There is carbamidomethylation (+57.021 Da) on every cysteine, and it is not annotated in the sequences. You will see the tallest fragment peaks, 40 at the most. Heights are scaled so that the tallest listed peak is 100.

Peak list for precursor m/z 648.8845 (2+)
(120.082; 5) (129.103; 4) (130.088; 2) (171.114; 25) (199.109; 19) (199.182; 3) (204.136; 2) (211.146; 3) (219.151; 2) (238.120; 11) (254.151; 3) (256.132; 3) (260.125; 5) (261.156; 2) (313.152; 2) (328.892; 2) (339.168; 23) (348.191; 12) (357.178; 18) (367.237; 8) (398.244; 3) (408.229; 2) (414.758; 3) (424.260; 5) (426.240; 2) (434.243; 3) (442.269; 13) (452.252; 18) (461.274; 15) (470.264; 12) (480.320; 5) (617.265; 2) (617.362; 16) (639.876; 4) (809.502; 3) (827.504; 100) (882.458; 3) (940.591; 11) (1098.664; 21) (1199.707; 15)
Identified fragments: {"y9+": 827.504, "a2+": 171.114, "b4-H2O+": 339.168, "y12+": 1098.664, "b2+": 199.109, "b5-H2O+": 452.252, "b4+": 357.178, "y7+": 617.362, "y5+": 461.274, "y13+": 1199.707, "a5+": 442.269, "y4+": 348.191, "b5+": 470.264, "y10+": 940.591, "b3-H2O+": 238.120, "internal-PLGV": 367.237, "internal-PLGVL": 480.320, "internal-TGT": 260.125, "y1-H2O+": 129.103, "precursor-H2O++": 639.876, "b3+": 256.132, "internal-LP": 211.146, "y9-H2O+": 809.502, "y3+": 261.156, "y2+": 204.136, "y1-NH3+": 130.088}
Sequence: PTGTLPLGVLSGGK 0.99
Precursor error: +7.4 ppm; From protein: Serine/threonine-protein phosphatase 2B catalytic subunit gamma isoform (PPP3CC, P48454); Residues: 422-435; Neutral mass: 1295.754 Da; Residues whose order the peaks leave open: P6-L7, G8-V9, G13-K14

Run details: The specimen is from Homo sapiens. Fragmentation by HCD.